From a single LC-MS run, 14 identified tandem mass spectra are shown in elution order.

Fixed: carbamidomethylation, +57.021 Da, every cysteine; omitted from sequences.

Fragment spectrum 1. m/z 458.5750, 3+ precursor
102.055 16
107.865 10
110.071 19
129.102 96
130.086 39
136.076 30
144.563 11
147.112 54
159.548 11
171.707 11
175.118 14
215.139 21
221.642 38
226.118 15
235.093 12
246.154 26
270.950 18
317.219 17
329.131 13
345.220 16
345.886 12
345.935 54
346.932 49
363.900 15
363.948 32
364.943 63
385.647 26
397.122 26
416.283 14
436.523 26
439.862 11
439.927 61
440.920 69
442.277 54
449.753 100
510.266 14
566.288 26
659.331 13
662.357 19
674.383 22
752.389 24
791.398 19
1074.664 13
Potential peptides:
1. KNPDKEMDVAVK	0.99
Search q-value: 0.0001; Source protein: Zinc metalloprotease (BATR1942_06080, A0ABN3Z993); Species: Bacillus atrophaeus; Measured neutral mass: 1372.703 Da
Ion assignments:
- E immonium, 102.055
- y1-H2O, 129.102
- y1-NH3, 130.086
- y1, 147.112
- b2-NH3, 226.118
- y3, 317.219
- y4, 416.283
- y10++, 566.288
- y6, 662.357
- y7, 791.398

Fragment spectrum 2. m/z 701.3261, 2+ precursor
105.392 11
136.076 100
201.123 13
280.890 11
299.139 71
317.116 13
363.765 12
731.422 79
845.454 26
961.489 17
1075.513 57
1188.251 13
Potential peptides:
1. YYDDNPSFRPK	0.90
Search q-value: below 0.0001; Source protein: Fructose-1,6-bisphosphatase class 3 (fbp, A0ABN3ZEW6); Species: Bacillus atrophaeus; Measured neutral mass: 1400.638 Da
Ion assignments:
- Y immonium, 136.076
- a2, 299.139
- y6, 731.422
- y7, 845.454
- y9, 1075.513

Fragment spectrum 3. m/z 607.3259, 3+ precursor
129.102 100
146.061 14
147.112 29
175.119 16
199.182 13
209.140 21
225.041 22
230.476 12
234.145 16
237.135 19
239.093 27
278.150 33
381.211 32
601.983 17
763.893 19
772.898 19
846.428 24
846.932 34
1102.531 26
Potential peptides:
1. KFEGKKPDQIELEMK	0.90
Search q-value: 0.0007; Source protein: Carboxylesterase (BATR1942_14775, A0ABN3ZEH5); Species: Bacillus atrophaeus; Measured neutral mass: 1818.956 Da
Ion assignments:
- y1-H2O, 129.102
- y1, 147.112
- y2, 278.150
- y13-H2O++, 763.893
- y13++, 772.898
- y14++, 846.428
- y14++ M+1, 846.932
- y9, 1102.531

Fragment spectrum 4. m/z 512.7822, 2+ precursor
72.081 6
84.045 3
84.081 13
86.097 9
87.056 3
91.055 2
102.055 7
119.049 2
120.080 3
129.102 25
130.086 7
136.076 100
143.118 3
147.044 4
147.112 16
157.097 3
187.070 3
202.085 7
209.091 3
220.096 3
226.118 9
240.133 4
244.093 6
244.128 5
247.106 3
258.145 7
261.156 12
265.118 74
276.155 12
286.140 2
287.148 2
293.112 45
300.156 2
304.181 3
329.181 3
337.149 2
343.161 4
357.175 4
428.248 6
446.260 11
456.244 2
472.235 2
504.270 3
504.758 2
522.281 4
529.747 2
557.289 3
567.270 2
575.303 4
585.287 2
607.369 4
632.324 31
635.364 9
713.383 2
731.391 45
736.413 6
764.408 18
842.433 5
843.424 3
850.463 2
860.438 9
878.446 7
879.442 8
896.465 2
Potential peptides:
1. FRAFLENK	0.99
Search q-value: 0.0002; Source protein: Pyruvate dehydrogenase E1 component subunit alpha (BATR1942_05060, A0ABN3Z841); Species: Bacillus atrophaeus; Measured neutral mass: 1023.550 Da
Ion assignments:
- E-H2O immonium, 84.045
- K-NH3 immonium, 84.081
- L/I immonium, 86.097
- N immonium, 87.056
- E immonium, 102.055
- F immonium, 120.080
- y1-H2O, 129.102
- y1-NH3, 130.086
- y1, 147.112
- y2-NH3, 244.128
- y2, 261.156
- b2-NH3, 287.148
- prec-NH3++, 504.270
- b4, 522.281
- a5, 607.369
- b5, 635.364
- a6, 736.413
- b6, 764.408
- b7-H2O, 860.438
- b7, 878.446
- b7 M+1, 879.442
Likely co-fragmented peptide: YEVGEGIEK/2 at m/z 512.25, with y2 276.155, b2 293.112, y4 446.260, y5 575.303, y6 632.324, y7 731.391

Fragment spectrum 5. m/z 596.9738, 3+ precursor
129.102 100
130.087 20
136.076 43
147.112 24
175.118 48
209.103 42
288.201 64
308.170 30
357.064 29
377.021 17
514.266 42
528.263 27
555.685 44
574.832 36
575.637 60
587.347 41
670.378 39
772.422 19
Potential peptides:
1. ELRDKFEHM(+15.99)GIEIR	0.90
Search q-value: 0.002; Source protein: Spore photoproduct lyase (BATR1942_04730, A0ABM5LVC8); Species: Bacillus atrophaeus; Measured neutral mass: 1787.900 Da
Ion assignments:
- y1, 175.118
- y2, 288.201
- b4, 514.266
- b8++, 528.263
- prec-CH4SO+++, 575.637
- y5, 587.347

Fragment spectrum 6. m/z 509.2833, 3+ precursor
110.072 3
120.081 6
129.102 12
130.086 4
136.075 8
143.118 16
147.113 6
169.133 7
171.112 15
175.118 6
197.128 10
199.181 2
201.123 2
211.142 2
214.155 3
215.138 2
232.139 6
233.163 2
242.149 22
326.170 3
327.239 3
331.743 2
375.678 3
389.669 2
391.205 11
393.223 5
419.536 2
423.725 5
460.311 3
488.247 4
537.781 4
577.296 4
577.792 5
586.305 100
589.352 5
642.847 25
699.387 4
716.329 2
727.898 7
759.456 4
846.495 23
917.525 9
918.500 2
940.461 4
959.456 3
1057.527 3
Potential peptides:
1. AGILPVEISEREGR	0.99
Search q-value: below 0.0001; Source protein: Isomerase (BATR1942_01800, A0ABN3Z5X2); Species: Bacillus atrophaeus; Measured neutral mass: 1524.828 Da
Ion assignments:
- int. GI-CO, 143.118
- int. PV-CO, 169.133
- int. GI, 171.112
- y1, 175.118
- int. PV, 197.128
- int. IS, 201.123
- int. LP, 211.142
- a3, 214.155
- y2, 232.139
- b3, 242.149
- int. PVE, 326.170
- y7++, 423.725
- y8++, 488.247
- y9++, 537.781
- y10-H2O++, 577.296
- y10-NH3++, 577.792
- y10++, 586.305
- y11++, 642.847
- y12++, 699.387
- y6-NH3, 716.329
- y13++, 727.898
- y9-NH3, 1057.527

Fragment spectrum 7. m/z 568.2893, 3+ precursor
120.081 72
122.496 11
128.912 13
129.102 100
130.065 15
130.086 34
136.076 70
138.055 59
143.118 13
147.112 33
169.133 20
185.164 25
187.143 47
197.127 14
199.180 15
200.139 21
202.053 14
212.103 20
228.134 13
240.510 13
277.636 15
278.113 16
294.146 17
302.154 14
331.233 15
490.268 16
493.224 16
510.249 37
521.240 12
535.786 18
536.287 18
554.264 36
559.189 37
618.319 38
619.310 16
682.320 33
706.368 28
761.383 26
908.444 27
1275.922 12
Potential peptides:
1. GTTKPFEFIGAPYM(+15.99)K	0.90
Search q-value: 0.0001; Source protein: DUF1343 domain-containing protein (BATR1942_19465, A0ABM5M3P3); Species: Bacillus atrophaeus; Measured neutral mass: 1701.846 Da
Ion assignments:
- F immonium, 120.081
- y1-H2O, 129.102
- y1-NH3, 130.086
- Y immonium, 136.076
- y1, 147.112
- y4++, 277.636
- y2, 294.146
- int. PFEF, 521.240
- y4, 554.264
- y6-CH4SO, 618.319
- y6, 682.320
- b7, 761.383
- b8, 908.444

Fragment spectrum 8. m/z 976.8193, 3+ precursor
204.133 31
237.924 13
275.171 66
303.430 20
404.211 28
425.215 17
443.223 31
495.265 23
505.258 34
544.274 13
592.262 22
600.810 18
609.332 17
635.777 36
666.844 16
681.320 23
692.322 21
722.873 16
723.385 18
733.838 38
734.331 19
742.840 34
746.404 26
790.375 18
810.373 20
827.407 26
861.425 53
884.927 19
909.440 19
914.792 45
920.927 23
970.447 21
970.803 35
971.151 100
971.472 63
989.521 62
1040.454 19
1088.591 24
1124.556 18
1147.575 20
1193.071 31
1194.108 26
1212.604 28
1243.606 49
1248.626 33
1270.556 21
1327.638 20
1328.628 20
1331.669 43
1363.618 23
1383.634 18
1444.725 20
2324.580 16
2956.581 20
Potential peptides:
1. ADKQTHETETELTIDQVKDQLTEAGK	0.99
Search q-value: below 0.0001; Source protein: RNA polymerase sigma factor SigA (sigA, A0ABM5LZD1); Species: Bacillus atrophaeus; Measured neutral mass: 2927.436 Da
Ion assignments:
- y2, 204.133
- y3, 275.171
- y4, 404.211
- b4-H2O, 425.215
- b4, 443.223
- y9++, 495.265
- y5, 505.258
- b5, 544.274
- b11++, 635.777
- b6, 681.320
- b12++, 692.322
- y13++, 722.873
- b13-H2O++, 733.838
- b13-NH3++, 734.331
- b13++, 742.840
- y7, 746.404
- b14-H2O++, 790.375
- b7, 810.373
- y8, 861.425
- y24+++, 914.792
- b16++, 920.927
- b17++, 970.447
- prec-H2O+++, 970.803
- prec-NH3+++, 971.151
- y9, 989.521
- b9, 1040.454
- y10, 1088.591
- y20++, 1124.556
- y21++, 1193.071
- b21++, 1212.604
- y22++, 1243.606
- b11, 1270.556
- b23++, 1327.638
- y12, 1331.669
- b12, 1383.634

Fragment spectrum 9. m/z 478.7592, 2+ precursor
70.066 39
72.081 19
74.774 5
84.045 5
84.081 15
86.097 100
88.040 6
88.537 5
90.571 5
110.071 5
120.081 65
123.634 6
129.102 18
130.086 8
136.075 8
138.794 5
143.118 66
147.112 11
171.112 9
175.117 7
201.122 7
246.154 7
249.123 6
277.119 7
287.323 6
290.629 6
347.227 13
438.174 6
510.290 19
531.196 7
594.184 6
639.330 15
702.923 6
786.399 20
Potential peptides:
1. GLFEYSLK	0.99
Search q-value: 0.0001; Source protein: tRNA (guanine-N(7)-)-methyltransferase (trmB, A0ABN3ZBW6); Species: Bacillus atrophaeus; Measured neutral mass: 955.504 Da
Ion assignments:
- E-H2O immonium, 84.045
- K-NH3 immonium, 84.081
- L/I immonium, 86.097
- F immonium, 120.081
- y1-H2O, 129.102
- y1-NH3, 130.086
- Y immonium, 136.075
- a2, 143.118
- y1, 147.112
- b2, 171.112
- int. SL, 201.122
- int. FE-CO, 249.123
- int. FE, 277.119
- y3, 347.227
- y4, 510.290
- y5, 639.330
- y6, 786.399

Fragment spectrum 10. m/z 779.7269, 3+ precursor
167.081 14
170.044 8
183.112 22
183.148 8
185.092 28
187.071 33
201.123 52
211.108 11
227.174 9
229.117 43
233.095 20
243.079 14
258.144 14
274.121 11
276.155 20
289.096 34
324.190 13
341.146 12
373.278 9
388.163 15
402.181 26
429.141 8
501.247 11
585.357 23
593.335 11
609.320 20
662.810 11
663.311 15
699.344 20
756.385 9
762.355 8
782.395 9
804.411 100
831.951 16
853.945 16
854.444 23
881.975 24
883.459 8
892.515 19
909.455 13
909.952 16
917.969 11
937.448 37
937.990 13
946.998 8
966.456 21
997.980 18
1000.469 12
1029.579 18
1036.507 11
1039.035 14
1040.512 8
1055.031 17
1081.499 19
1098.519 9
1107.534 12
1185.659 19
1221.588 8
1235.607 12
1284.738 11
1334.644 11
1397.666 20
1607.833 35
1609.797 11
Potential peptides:
1. EMGEQTTFEVGVHGLHPDLIK	0.90
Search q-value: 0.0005; Source protein: Ribonuclease Y (rny, A0ABN3Z8I5); Species: Bacillus atrophaeus; Measured neutral mass: 2336.159 Da
Ion assignments:
- a2, 233.095
- b2-H2O, 243.079
- y3, 373.278
- b4-H2O, 429.141
- y5, 585.357
- y11++, 593.335
- y16++, 881.975
- y8, 892.515
- y9, 1029.579
- y19++, 1039.035
- y11, 1185.659
- y12, 1284.738

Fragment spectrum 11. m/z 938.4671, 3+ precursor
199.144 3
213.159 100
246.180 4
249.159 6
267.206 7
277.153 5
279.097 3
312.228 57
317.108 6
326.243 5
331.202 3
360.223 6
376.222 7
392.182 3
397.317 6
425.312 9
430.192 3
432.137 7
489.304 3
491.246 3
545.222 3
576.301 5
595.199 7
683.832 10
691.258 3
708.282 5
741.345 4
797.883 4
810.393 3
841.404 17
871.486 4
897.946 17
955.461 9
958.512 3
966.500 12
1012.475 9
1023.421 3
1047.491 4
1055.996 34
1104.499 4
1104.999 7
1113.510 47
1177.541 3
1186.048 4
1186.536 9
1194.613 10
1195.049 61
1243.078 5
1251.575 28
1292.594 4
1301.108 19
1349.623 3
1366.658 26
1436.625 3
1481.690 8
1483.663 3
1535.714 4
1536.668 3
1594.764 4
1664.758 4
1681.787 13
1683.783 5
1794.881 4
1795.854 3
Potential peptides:
1. LVVLYDSNDISLDGDLDRSFSENVK	0.99
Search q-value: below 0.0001; Source protein: Transketolase (BATR1942_06975, A0ABM5LWU4); Species: Bacillus atrophaeus; Measured neutral mass: 2812.379 Da
Ion assignments:
- int. VV, 199.144
- b2, 213.159
- y2, 246.180
- int. LY-CO, 249.159
- int. LY, 277.153
- int. YD, 279.097
- b3, 312.228
- int. DSN, 317.108
- y3, 360.223
- int. VLY, 376.222
- int. LYD, 392.182
- a4, 397.317
- b4, 425.312
- int. SNDI, 430.192
- int. DSND, 432.137
- int. VLYD, 491.246
- y5, 576.301
- y12++, 683.832
- y13++, 741.345
- y14++, 797.883
- y7, 810.393
- y15++, 841.404
- y16++, 897.946
- y17++, 955.461
- y8, 966.500
- y18++, 1012.475
- y19-NH3++, 1047.491
- y19++, 1055.996
- y20-H2O++, 1104.499
- y20-NH3++, 1104.999
- y20++, 1113.510
- y21-H2O++, 1186.048
- y21-NH3++, 1186.536
- y10, 1194.613
- y21++, 1195.049
- y22-NH3++, 1243.078
- y22++, 1251.575
- y23++, 1301.108
- y12-NH3, 1349.623
- y12, 1366.658
- y13, 1481.690
- y14, 1594.764
- y15-NH3, 1664.758
- y15, 1681.787
- y16, 1794.881

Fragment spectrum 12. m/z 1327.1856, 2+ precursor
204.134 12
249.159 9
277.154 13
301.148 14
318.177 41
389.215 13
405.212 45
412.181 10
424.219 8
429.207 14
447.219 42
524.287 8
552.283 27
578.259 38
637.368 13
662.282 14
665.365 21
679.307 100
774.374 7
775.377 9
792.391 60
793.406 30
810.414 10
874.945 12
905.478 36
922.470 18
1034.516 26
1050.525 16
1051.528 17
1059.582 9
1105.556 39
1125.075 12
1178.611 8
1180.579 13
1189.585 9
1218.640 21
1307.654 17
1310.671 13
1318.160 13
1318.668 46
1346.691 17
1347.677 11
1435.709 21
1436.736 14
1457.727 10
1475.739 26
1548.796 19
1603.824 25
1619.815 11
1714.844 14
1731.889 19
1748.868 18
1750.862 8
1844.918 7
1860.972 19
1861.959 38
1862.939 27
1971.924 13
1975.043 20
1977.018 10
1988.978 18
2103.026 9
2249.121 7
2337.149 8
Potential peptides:
1. YLQFLQEQKEQLAEIITMENGK	0.99
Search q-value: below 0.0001; Source protein: Malonate-semialdehyde dehydrogenase (iolA, A0ABN3Z6U2); Species: Bacillus atrophaeus; Measured neutral mass: 2652.357 Da
Ion assignments:
- y2, 204.134
- a2, 249.159
- b2, 277.154
- y3-NH3, 301.148
- y3, 318.177
- int. LQF, 389.215
- b3, 405.212
- y4-H2O, 429.207
- y4, 447.219
- a4, 524.287
- b4, 552.283
- y5, 578.259
- a5, 637.368
- y6-NH3, 662.282
- b5, 665.365
- y6, 679.307
- y7-H2O, 774.374
- y7-NH3, 775.377
- y7, 792.391
- y14-H2O++, 793.406
- b13++, 810.414
- b14++, 874.945
- y8, 905.478
- b7, 922.470
- y9, 1034.516
- b8, 1050.525
- y18++, 1051.528
- y10, 1105.556
- y19++, 1125.075
- b9, 1178.611
- y20-NH3++, 1180.579
- y11, 1218.640
- b10, 1307.654
- prec-H2O++, 1318.160
- prec-NH3++, 1318.668
- y12, 1346.691
- b11, 1435.709
- y13-H2O, 1457.727
- y13, 1475.739
- b12, 1548.796
- y14, 1603.824
- b13, 1619.815
- y15-NH3, 1714.844
- y15, 1731.889
- b14, 1748.868
- b15-NH3, 1844.918
- b15, 1861.959
- b16, 1975.043
- y17, 1988.978
- y19, 2249.121

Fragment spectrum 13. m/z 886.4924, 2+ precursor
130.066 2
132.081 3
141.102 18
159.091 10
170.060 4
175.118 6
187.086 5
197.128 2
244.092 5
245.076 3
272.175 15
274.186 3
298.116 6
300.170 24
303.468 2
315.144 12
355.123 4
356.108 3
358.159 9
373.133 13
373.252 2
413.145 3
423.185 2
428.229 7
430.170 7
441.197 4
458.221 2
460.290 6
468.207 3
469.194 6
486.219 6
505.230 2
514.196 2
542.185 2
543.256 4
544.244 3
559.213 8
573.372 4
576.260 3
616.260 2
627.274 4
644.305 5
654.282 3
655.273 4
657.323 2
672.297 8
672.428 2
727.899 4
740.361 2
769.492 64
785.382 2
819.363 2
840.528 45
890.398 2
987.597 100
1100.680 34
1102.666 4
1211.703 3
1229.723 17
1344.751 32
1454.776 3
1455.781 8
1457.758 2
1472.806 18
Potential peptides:
1. IWQDEIFAPVLSVVR	0.99
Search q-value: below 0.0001; Source protein: Malonate-semialdehyde dehydrogenase (iolA, A0ABN3Z6U2); Species: Bacillus atrophaeus; Measured neutral mass: 1770.970 Da
Ion assignments:
- W immonium, 159.091
- y1, 175.118
- int. PV, 197.128
- int. QD, 244.092
- int. DE, 245.076
- a2, 272.175
- y2, 274.186
- b2, 300.170
- int. WQ, 315.144
- int. QDE-H2O, 355.123
- int. DEI, 358.159
- int. QDE, 373.133
- y3, 373.252
- b3, 428.229
- int. WQD, 430.170
- y4, 460.290
- int. QDEI, 486.219
- int. DEIF, 505.230
- b4, 543.256
- int. WQDE, 559.213
- y5, 573.372
- a5, 644.305
- b5-H2O, 654.282
- b5-NH3, 655.273
- b5, 672.297
- y13-H2O++, 727.899
- y7, 769.492
- b6, 785.382
- y8, 840.528
- y9, 987.597
- y10, 1100.680
- y11-H2O, 1211.703
- y11, 1229.723
- y12, 1344.751
- y13-NH3, 1455.781
- y13, 1472.806

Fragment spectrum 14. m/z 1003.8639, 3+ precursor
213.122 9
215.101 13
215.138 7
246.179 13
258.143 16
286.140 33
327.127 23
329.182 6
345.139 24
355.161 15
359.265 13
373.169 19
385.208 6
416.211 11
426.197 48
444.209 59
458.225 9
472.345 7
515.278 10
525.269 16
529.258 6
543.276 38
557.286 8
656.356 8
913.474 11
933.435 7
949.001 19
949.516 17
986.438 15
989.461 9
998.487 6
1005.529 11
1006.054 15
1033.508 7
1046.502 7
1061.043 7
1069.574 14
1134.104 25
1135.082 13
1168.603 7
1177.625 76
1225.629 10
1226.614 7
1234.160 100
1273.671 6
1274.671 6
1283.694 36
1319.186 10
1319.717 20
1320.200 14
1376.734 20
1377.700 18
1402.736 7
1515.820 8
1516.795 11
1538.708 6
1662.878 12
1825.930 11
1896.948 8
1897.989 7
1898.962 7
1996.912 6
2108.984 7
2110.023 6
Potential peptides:
1. SAVDAVISEQLAYFLEENRETATLLVK	0.99
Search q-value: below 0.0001; Source protein: DNA topoisomerase 4 subunit B (parE, A0ABM5LWY9); Species: Bacillus atrophaeus; Measured neutral mass: 3008.570 Da
Ion assignments:
- int. VD, 215.101
- int. TL, 215.138
- y2, 246.179
- b3, 258.143
- int. AVD, 286.140
- int. SEQ-H2O, 327.127
- int. SEQ, 345.139
- b4-H2O, 355.161
- y3, 359.265
- b4, 373.169
- int. VDAV, 385.208
- a5, 416.211
- b5-H2O, 426.197
- b5, 444.209
- int. ISEQ, 458.225
- y4, 472.345
- a6, 515.278
- b6-H2O, 525.269
- b6, 543.276
- b7, 656.356
- y15++, 913.474
- y16++, 949.001
- y17++, 1005.529
- y18-NH3++, 1061.043
- y18++, 1069.574
- y19++, 1134.104
- y20-H2O++, 1168.603
- y20++, 1177.625
- y21-NH3++, 1225.629
- y21++, 1234.160
- y22-H2O++, 1274.671
- y22++, 1283.694
- y23++, 1319.186
- y24++, 1376.734
- y12, 1402.736
- y13, 1515.820
- y14, 1662.878
- y15, 1825.930

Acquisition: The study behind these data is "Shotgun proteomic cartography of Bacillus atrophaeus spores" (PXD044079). Taxon: Bacillus atrophaeus ATCC 9372. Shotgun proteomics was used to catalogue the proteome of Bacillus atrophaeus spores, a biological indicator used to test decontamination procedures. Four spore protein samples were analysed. The sample: strain: ATCC 9372; material: spores; extract: SDS-PAGE single band, trypsin digest. enzyme=trypsin. Source instrument: Q Exactive HF.